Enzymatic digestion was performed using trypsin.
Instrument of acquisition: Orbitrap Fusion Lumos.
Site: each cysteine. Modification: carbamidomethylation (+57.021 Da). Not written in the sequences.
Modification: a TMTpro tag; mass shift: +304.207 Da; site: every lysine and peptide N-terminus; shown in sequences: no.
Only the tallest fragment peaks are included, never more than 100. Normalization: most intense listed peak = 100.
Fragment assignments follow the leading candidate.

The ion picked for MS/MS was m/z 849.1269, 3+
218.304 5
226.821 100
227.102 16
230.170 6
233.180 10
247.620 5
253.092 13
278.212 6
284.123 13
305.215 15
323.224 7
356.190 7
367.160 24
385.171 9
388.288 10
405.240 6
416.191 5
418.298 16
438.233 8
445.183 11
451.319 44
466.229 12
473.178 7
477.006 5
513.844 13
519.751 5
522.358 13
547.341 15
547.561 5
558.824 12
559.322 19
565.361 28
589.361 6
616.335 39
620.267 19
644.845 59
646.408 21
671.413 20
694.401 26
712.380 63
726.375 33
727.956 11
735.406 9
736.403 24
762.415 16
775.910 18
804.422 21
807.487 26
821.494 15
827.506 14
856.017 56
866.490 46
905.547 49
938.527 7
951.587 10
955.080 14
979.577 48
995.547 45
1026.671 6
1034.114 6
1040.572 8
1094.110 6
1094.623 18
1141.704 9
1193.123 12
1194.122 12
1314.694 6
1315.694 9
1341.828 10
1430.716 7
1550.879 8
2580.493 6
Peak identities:
253.092  internal HN(+0.98)
305.215  whole tag
418.298  b1
451.319  y1
473.178  internal HN(+0.98)GY
547.341  b2
558.824  b7²⁺
565.361  y2
616.335  b8²⁺
644.845  b9²⁺
646.408  b3
694.401  y3
726.375  b10²⁺
775.910  b11²⁺
804.422  b12²⁺
807.487  y4
866.490  b5
938.527  y5
951.587  a6
979.577  b6
995.547  y6
1094.623  y7
1314.694  y9
1315.694  y9 M+1
First choice: LEVYGIHN(+0.98)GYVGMIENK - 98%
Modifications: deamidation on N8
Error: +1.8 ppm
Share of listed intensity explained: 45%
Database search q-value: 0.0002
Observed mass: 2544.359 Da
Residues whose order the peaks leave open: Y4-G5